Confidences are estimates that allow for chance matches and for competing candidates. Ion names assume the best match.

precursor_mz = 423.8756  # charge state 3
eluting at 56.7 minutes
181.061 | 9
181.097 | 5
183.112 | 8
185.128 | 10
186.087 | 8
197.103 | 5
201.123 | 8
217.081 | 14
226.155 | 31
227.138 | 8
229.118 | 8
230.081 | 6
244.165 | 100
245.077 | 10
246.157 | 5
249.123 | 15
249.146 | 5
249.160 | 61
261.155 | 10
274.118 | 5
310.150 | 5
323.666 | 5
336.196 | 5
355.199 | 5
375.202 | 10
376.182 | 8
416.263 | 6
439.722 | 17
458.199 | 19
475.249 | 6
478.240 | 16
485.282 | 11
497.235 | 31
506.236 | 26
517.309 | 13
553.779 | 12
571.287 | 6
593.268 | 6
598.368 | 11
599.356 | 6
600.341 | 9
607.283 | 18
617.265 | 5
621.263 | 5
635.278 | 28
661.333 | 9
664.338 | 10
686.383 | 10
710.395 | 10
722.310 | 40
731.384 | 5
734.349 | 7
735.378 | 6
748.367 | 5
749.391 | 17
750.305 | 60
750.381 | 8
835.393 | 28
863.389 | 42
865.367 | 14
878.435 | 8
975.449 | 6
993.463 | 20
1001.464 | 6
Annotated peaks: 244.165 -> y(2)+; 249.160 -> a(2)+; 497.235 -> y(8)++; 226.155 -> y(2)-H2O+; 506.236 -> int EGRY; 993.463 -> y(8)+; 458.199 -> int DEGR; 439.722 -> y(7)++; 749.391 -> y(6)+; 553.779 -> y(9)++; 375.202 -> y(6)++; 878.435 -> y(7)+; 227.138 -> y(2)-NH3+; 734.349 -> b(6)+; 975.449 -> y(8)-H2O+; 731.384 -> y(6)-H2O+; 355.199 -> y(3)-H2O+
Putative peptide: YLDEGRYEPK (prob. 0.99)
Molecular formula: C57H84N14O19
Calculated monoisotopic mass: 1268.6037 Da
Error: +1.0 ppm
Share of listed intensity explained: 41%
Bonds covered: 6 of 9
Protein match: Threonine synthase (thrC, Q8KAW6)
Position in protein: 285-294
Species: Chlorobaculum tepidum
Order not fixed by the main ion series: G5-R6, Y7-E8, P9-K10

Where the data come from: The sample was prepared from Chlorobaculum tepidum TLS. Recorded for this sample: material: whole cell lysate; time: 40 hours post incubation. Enzyme used for proteolysis: trypsin. Fragment ions were generated by HCD.